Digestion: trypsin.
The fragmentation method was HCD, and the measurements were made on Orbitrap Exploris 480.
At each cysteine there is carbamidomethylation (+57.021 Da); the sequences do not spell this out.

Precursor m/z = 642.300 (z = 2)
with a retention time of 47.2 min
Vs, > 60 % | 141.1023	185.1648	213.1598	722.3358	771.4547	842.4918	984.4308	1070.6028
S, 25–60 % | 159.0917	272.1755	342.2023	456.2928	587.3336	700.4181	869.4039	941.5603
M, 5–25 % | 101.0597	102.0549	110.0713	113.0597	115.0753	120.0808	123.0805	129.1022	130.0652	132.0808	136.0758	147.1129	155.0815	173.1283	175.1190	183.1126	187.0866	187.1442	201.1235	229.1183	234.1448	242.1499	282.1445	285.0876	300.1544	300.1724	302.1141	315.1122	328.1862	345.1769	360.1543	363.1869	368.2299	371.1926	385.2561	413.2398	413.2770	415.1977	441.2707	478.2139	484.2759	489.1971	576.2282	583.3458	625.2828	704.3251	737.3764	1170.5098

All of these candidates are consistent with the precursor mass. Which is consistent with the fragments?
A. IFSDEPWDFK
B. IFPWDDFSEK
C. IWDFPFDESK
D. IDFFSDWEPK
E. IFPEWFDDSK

It's C: IWDFPFDESK. b and y ions matched to peaks: 2 for A, 4 for B, 11 for C, 3 for D and 3 for E.

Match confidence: 99%
Ions assigned: 102.05 -> imm. E, 120.08 -> imm. F, 129.10 -> y1-18, 147.11 -> y1, 159.09 -> imm. W, 234.14 -> y2, 272.18 -> a2, 300.17 -> b2, 345.18 -> y3-18, 360.15 -> int. DFP, 363.19 -> y3, 415.20 -> b3, 478.21 -> y4, 489.20 -> int. PFDE, 576.23 -> int. PFDES, 625.28 -> y5, 704.33 -> y6-18, 722.34 -> y6, 869.40 -> y7, 984.43 -> y8, 1170.51 -> y9